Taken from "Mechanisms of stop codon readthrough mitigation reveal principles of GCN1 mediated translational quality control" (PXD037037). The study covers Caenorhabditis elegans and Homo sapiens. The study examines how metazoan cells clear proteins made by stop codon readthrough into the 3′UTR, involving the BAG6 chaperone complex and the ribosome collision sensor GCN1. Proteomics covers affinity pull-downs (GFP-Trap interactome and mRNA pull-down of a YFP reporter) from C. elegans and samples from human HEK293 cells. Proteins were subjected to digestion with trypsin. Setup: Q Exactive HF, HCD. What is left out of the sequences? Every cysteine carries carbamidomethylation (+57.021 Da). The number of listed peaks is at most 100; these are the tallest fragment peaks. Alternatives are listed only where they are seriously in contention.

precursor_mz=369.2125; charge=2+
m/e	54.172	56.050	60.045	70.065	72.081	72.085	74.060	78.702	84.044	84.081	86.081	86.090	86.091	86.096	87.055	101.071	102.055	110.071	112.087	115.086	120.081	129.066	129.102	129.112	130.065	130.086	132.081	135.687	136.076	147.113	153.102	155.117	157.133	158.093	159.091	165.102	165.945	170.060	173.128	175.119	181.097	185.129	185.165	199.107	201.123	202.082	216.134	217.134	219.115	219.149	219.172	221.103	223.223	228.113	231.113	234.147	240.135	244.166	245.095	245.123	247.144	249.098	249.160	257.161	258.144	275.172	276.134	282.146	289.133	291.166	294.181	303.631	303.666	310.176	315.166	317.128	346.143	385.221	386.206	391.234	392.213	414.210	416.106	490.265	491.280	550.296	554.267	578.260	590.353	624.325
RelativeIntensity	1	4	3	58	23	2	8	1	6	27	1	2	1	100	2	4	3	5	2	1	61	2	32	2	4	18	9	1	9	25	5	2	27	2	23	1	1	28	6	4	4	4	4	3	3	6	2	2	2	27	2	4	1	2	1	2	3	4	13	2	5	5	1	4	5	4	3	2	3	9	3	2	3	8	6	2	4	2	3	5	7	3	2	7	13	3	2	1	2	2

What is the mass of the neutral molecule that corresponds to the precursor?
736.410 Da, i.e. (m/z − 1.00728) × 2.

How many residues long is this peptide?
Length: 7 residues.

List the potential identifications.
FVVTGSK
P(correct): 99%

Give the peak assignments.
imm F 120.081, y1-H2O 129.102, a2 219.149, imm K-NH3 84.081, y1 147.113, imm V 72.081, y1-NH3 130.086, y5 491.280, y3 291.166, imm T 74.060, y4 392.213, b2 247.144, internal-VTG 258.144, internal-VTG-H2O 240.135, imm S 60.045, y2 234.147, y2-H2O 216.134, y6 590.353

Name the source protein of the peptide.
p21-activated protein kinase-interacting protein 1 (PAK1IP1, Q9NWT1, Homo sapiens), residues 54 to 60.